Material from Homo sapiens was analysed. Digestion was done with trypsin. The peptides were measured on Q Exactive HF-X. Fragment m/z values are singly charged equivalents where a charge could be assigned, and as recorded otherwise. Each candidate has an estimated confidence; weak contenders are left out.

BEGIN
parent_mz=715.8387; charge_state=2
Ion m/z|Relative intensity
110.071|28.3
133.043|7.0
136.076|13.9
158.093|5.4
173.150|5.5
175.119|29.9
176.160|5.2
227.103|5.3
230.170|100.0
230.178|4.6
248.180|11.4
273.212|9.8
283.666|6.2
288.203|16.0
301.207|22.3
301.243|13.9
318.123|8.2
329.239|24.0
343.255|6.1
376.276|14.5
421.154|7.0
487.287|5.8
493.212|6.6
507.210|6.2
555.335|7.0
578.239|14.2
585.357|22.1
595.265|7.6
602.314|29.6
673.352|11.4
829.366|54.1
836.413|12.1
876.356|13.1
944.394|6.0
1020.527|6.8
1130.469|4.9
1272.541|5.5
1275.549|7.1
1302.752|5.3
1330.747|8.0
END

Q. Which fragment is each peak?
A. cleaved tag at 230.170, y6 at 829.366, y1 at 175.119, b3 at 602.314, b1 at 301.207, y4-NH3 at 578.239, immonium Y at 136.076, b5 at 836.413, b4 at 673.352, a1 at 273.212, y2-NH3 at 318.123, y4 at 595.265, immonium C(cam) at 133.043, int(PYC[Carbamidomethyl]) at 421.154, y7 at 944.394, b2 at 487.287, y1-NH3 at 158.093, y8 at 1130.469

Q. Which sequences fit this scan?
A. [TMT6plex]-AWN[Deamidated]AYPYC[Carbamidomethyl]R (high, 99%)

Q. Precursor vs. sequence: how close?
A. The error is -1.6 ppm, given a calculated m/z of 715.8399.

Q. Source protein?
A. Phosphatidylinositol transfer protein beta isoform (PITPNB, P48739), residues 87 to 95; it is shared, with other genes numbering 1.

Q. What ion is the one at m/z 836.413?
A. The ion b5 accounts for m/z 836.413: the first 5 residues (AWNAY), charge 1+.

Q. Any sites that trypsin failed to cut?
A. There are none.